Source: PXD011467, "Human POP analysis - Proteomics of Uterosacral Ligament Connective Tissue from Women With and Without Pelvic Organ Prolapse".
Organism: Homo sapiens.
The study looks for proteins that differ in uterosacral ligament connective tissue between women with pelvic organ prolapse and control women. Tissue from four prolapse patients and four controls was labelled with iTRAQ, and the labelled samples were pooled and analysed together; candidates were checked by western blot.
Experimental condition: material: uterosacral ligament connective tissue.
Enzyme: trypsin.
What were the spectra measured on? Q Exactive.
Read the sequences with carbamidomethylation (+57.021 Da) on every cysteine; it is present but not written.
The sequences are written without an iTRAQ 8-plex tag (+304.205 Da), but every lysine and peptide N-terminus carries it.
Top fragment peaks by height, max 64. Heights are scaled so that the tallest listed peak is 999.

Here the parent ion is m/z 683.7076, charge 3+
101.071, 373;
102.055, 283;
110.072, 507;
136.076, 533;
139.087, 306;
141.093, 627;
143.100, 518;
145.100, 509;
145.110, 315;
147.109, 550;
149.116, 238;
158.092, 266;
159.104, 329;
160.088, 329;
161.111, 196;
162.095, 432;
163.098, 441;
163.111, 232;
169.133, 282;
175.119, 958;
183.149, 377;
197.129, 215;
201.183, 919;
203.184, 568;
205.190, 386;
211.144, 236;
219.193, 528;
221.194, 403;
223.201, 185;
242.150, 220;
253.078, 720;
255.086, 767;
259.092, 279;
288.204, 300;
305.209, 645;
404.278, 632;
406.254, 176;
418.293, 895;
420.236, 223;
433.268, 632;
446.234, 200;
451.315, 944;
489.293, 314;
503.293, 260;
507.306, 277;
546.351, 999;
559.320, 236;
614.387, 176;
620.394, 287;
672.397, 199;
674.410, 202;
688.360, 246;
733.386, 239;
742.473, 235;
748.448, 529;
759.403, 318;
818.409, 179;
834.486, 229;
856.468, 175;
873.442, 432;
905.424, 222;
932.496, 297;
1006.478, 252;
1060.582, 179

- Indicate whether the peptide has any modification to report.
  No modification to report.

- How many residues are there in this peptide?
  16 amino acid residues.

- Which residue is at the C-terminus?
  R (arginine).

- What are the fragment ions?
  175.119 is y1 +R, 446.234 is y4 +AAE, 559.320 is y5 +L, 688.360 is y6 +E, 759.403 is y7 +A, 873.442 is y8 +N, 406.254 is b1 +T, 507.306 is b2 +T, 620.394 is b3 +L, 748.448 is b4 +Q, 158.092 is y1-NH3, 489.293 is b2-H2O, 101.071 is imm. Q, 102.055 is imm. E

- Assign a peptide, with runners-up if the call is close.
  TTLQVDTLNAELAAER 0.99

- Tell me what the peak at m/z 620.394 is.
  Ion: b3. m/z: 620.394. Corresponds to the first 3 residues (TTL), charge 1+.

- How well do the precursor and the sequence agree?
  Taking 683.7092 as the calculated m/z, the error equals -2.3 ppm.